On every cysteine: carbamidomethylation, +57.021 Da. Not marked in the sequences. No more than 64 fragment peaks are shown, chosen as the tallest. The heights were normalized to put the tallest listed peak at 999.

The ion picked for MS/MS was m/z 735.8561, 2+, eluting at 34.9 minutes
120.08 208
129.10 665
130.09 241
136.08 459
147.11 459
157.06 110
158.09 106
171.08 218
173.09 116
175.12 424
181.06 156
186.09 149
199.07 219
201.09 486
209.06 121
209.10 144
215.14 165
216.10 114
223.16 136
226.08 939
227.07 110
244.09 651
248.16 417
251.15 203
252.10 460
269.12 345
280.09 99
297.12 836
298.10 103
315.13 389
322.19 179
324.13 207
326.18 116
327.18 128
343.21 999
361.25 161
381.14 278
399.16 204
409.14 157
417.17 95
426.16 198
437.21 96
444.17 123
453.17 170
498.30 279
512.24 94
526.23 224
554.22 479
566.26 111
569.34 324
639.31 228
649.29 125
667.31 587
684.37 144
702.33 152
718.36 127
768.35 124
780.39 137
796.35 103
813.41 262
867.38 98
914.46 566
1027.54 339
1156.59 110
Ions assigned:
m/z 129.10: y1-H2O
m/z 130.09: y1-NH3
m/z 147.11: y1
m/z 216.10: a2
m/z 226.08: b2-H2O
m/z 227.07: b2-NH3
m/z 244.09: b2
m/z 248.16: y2
m/z 297.12: b3-H2O
m/z 298.10: b3-NH3
m/z 315.13: b3
m/z 322.19: AHI internal
m/z 324.13: DAH internal
m/z 361.25: y3
m/z 426.16: b4-H2O
m/z 437.21: DAHI internal
m/z 444.17: b4
m/z 453.17: EDAH internal
m/z 498.30: y4
m/z 569.34: y5
m/z 684.37: y6
m/z 813.41: y7
m/z 914.46: y8
m/z 1027.54: y9
m/z 1156.59: y10
Candidate sequences:
1) ENAELTEDAHITK: 0.99
PTMs: none
Formula: C61H99N17O25
Theoretical neutral mass: 1469.6998 Da
Precursor error: -1.5 ppm
Explained intensity: 48%
Backbone bonds with an ion: 11 of 12
From protein: ABC transporter, ATP-binding/permease protein (TDE_0691, Q73PV5)
Taxon: Treponema denticola
Observed mass: 1469.698 Da

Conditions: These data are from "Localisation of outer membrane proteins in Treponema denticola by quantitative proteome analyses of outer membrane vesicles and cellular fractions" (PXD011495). Source species: Treponema denticola ATCC 35405. The sample: strain: ATCC 35405. Protease used: trypsin. Acquired on Q Exactive.